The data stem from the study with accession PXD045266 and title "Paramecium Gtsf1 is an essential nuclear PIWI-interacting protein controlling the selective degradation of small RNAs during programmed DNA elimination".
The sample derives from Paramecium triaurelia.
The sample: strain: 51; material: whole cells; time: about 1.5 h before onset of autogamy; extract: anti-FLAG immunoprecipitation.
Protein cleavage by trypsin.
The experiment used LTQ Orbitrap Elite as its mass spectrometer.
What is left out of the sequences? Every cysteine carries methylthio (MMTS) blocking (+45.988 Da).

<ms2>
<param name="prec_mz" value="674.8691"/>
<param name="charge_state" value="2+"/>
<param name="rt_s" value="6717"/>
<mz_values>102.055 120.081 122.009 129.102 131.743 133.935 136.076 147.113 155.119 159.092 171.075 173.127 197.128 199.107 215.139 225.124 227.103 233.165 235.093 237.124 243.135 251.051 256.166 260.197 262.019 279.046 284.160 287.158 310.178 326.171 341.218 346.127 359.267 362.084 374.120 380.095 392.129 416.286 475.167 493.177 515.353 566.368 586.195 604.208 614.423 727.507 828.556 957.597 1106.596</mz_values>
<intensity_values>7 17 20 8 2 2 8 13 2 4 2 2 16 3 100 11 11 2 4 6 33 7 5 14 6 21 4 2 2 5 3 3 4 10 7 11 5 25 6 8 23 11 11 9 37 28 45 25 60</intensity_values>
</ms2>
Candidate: ELCETLVVGVIK - 90%
Molecular formula: C59H105N13O18S2
Calculated monoisotopic mass: 1347.7142 Da
Error: +7.0 ppm
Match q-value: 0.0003
Neutral mass: 1347.724 Da
Order not fixed by the main ion series: E1-L2
Peak labels: 102.055 a1, 129.102 y1-H2O, 147.113 y1, 215.139 a2, 225.124 b2-H2O, 243.135 b2, 251.051 int CE-CO, 256.166 int VVG, 260.197 y2, 279.046 int CE, 359.267 y3, 362.084 int CET-H2O, 374.120 b3-H2O, 380.095 int CET, 392.129 b3, 416.286 y4, 493.177 int LCET, 515.353 y5, 604.208 b5-H2O, 614.423 y6, 727.507 y7, 828.556 y8, 957.597 y9, 1106.596 y10